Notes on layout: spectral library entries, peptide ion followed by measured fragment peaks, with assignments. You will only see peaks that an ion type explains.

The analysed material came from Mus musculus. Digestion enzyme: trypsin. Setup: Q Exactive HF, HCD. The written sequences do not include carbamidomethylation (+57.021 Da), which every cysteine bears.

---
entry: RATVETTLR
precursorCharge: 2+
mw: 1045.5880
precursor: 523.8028
peakList:
  - [890.4962, 10, "y8+"]
  - [819.4577, 7, "y7+"]
  - [759.3984, 11, "b7+"]
  - [515.2867, 9, "precursor-NH3++"]
  - [490.3003, 8, "y4+"]
  - [288.2031, 15, "y2+"]
  - [271.1767, 9, "y2-NH3+"]
  - [175.1192, 100, "y1+"]
  - [158.0926, 31, "y1-NH3+"]
  - [112.0873, 9, "imm. R-NH3"]
Conf.: near certain, 99%